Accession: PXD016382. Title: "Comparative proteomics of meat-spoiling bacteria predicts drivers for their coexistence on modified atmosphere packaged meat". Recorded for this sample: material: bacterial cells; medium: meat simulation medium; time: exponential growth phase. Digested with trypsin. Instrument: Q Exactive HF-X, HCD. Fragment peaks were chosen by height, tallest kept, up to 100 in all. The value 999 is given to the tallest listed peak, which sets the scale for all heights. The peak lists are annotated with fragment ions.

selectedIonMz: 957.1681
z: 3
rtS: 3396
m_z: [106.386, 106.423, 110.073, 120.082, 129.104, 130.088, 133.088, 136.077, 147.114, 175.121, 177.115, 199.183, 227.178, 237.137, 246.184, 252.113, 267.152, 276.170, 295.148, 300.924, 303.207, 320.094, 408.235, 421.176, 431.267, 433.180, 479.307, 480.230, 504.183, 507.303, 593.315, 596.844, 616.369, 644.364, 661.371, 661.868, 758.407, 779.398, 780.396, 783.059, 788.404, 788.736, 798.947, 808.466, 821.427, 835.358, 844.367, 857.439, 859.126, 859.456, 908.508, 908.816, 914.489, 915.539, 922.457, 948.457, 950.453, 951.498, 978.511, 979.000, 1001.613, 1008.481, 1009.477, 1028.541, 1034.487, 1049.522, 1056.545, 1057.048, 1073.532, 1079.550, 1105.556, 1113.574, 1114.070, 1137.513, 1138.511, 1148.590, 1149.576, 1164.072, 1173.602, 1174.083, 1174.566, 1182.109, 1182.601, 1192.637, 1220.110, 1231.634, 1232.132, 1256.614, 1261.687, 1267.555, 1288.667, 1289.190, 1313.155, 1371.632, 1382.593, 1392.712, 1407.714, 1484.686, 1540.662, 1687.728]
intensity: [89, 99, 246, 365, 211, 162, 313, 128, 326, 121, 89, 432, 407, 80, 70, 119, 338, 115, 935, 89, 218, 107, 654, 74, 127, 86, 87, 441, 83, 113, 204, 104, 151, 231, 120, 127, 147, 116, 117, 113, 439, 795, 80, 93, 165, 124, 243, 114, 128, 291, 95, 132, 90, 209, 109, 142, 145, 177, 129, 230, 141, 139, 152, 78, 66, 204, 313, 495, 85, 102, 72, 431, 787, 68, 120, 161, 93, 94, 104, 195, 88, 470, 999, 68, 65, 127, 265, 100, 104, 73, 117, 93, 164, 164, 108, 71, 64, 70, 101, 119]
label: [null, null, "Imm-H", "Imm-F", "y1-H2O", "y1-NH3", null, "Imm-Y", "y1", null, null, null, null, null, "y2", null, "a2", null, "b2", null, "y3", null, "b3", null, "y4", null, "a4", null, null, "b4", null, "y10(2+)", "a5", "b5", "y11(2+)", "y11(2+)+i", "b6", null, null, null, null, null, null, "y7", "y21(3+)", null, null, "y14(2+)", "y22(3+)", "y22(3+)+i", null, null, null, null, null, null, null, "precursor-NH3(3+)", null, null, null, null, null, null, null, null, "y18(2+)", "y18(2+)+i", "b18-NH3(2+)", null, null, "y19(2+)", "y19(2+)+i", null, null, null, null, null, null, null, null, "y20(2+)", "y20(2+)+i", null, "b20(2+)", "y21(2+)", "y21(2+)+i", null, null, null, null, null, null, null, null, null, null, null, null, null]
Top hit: FFLVHNGVIENYDELRDTYLQGVK (0.99)
Mass error: +13.2 ppm
Cleavages seen: 13 of 23
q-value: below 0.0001
Protein match: Glutamine--fructose-6-phosphate aminotransferase [isomerizing] (glmS, A0AB35G0H0)
Location: 96-119
Taxon: Leuconostoc gelidum
Observed mass: 2868.482 Da
Another precursor seems to contribute: LIFGTDEENDWLGM(ox)TR/2 at m/z 956.96, with y1 175.121, b2 227.178, y2 276.170, y4 480.230, y5 593.315, y6 779.398, y9 1137.513